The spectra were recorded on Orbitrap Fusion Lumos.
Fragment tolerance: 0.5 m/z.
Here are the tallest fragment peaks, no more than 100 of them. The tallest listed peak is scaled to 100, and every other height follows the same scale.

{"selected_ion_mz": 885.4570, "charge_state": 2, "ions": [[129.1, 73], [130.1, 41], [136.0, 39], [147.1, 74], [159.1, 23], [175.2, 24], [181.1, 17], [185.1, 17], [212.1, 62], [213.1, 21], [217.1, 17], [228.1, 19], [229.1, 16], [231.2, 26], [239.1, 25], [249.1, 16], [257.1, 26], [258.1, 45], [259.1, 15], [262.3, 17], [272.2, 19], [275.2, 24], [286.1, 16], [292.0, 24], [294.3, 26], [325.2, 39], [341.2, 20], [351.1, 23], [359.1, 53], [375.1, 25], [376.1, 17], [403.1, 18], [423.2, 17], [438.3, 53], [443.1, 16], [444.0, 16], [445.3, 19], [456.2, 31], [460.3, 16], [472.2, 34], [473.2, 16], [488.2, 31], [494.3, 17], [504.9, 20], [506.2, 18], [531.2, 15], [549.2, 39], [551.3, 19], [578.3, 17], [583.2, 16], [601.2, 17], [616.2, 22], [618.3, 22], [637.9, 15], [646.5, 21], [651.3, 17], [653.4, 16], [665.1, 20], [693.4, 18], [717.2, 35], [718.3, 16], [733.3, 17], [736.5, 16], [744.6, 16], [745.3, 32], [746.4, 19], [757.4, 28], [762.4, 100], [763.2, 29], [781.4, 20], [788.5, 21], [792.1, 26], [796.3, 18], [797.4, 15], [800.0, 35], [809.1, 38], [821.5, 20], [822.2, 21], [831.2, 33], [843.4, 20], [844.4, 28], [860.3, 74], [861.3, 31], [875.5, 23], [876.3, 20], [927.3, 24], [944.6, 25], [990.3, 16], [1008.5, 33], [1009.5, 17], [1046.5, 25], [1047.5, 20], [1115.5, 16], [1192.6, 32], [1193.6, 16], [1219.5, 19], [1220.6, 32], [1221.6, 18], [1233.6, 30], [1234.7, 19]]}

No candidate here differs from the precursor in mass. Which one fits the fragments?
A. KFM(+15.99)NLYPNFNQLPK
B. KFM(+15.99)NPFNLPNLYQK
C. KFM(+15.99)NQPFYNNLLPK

KFM(+15.99)NPFNLPNLYQK (B).

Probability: 99%
Ion assignments: y6 = 762.4; y1 = 147.1; y1-H2O = 129.1; y3 = 438.3; b2-H2O = 258.1; immonium Y = 136.0; b8 = 1008.5; y10 = 1233.6; y6 isotope = 763.2; y2-H2O = 257.1; y2 = 275.2; y7 = 875.5; b5-H2O = 616.2; y13++ = 821.5; b6 = 781.4; b10 = 1219.5; y4 = 551.3; y10 isotope = 1234.7; b3 = 423.2; b8 isotope = 1009.5